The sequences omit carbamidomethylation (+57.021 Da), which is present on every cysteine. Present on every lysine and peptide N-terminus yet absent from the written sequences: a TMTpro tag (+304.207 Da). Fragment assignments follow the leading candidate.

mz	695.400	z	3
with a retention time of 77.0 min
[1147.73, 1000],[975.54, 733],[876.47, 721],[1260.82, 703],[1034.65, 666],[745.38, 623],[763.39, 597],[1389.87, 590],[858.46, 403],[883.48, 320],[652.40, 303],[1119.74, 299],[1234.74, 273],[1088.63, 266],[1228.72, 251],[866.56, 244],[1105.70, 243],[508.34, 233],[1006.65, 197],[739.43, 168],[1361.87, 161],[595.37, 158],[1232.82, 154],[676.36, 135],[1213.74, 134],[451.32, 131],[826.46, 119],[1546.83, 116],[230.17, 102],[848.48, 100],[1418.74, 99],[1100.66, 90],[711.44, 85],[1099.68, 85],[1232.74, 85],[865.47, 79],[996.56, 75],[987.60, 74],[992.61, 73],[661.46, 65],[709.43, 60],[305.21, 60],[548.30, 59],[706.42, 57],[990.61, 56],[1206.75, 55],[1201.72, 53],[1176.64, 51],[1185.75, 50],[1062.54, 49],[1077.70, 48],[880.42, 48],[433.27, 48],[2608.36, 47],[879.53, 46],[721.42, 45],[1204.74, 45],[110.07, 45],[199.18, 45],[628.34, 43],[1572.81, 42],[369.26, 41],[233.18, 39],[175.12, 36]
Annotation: tag ion = 305.21 | b1 = 433.27 | y1 = 451.32 | y2 = 508.34 | b2 = 548.30 | y3 = 595.37 | y4 = 652.40 | b3 = 676.36 | y5-H2O = 721.42 | y5 = 739.43 | b4-H2O = 745.38 | b4 = 763.39 | y6 = 826.46 | a5 = 848.48 | b5-H2O = 858.46 | y7-H2O = 865.47 | b5 = 876.47 | y7 = 883.48 | b6 = 975.54 | y8 = 996.56 | b7 = 1088.63 | b8 = 1201.72
Hits: {"QDQSIVLLGSSGSGK": "near certain"}
Molecular formula: C77[13C]14H156N20[15N]4O30
Calculated mass: 2083.1770 Da
Intensity explained: 45%
Bonds covered: 14 of 14
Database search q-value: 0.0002
Source protein: Unconventional myosin-XVIIIa (Myo18a, D3ZFD0)
Protein positions: 490-504
Taxon: Rattus norvegicus

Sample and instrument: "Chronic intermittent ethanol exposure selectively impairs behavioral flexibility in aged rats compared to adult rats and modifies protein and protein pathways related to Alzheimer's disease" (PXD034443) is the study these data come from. Species of origin: Rattus norvegicus. The sample: material: hippocampus; time: young adult (8 weeks old at start); tmt mix: ethanol gavage and water gavage rats; fraction: 5. The proteins had been digested by trypsin. Instrument | Q Exactive HF.